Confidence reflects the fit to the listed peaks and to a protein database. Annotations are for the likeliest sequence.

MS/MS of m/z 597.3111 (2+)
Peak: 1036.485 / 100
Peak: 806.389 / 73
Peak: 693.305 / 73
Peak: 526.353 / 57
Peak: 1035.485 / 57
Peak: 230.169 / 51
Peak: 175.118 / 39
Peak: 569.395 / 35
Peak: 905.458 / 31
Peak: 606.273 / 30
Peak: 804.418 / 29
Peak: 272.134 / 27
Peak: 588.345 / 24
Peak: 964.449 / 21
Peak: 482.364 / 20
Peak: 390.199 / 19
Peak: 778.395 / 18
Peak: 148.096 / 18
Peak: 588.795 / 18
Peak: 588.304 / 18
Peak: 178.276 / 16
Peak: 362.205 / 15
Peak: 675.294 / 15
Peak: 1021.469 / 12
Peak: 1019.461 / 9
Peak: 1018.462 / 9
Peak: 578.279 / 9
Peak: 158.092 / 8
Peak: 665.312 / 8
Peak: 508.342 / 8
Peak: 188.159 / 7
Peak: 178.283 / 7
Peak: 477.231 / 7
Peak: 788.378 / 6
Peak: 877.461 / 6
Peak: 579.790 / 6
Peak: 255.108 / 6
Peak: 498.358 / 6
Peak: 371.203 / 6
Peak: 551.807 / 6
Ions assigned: {"y1-NH3": 158.092, "y1": 175.118, "whole tag": 230.169, "y2-NH3": 272.134, "a1": 362.205, "y3-NH3": 371.203, "b1": 390.199, "b2": 477.231, "a3": 578.279, "precursor-H2O^2+": 588.304, "y5": 588.345, "precursor-NH3^2+": 588.795, "b3": 606.273, "a4": 665.312, "b4-H2O": 675.294, "b4": 693.305, "a5": 778.395, "b5-H2O": 788.378, "y7": 804.418, "b5": 806.389, "a6": 877.461, "b6": 905.458}
Peptide call: (tmt)-C(cam)SESLVNR (very strong)
Modified residues: a TMT 6/10/11-plex tag on the N-terminus and carbamidomethylation on C1
Elemental formula: C45[13C]4H85N14[15N]O17S
Precursor error: +0.3 ppm
Intensity explained: 57%
Backbone bonds with an ion: 7 of 7
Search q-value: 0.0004
Peptide ends: one end was not made by the enzyme
Order taken from the database: none

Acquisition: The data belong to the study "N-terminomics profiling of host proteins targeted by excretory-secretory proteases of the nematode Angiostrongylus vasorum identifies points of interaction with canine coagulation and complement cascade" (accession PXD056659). Species in the dataset: Canis lupus familiaris and Angiostrongylus vasorum. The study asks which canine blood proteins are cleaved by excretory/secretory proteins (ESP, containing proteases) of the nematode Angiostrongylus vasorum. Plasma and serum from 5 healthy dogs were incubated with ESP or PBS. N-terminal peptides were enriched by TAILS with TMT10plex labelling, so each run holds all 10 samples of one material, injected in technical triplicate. Recorded for this sample: material: serum; health: healthy; tmt channels: Angiostrongylus vasorum ESP-treated and PBS control, 5 dogs each; extract: post-polymer N-terminal peptides (TAILS). The digest was prepared with trypsin. Data were collected with HCD fragmentation on Orbitrap Fusion Lumos.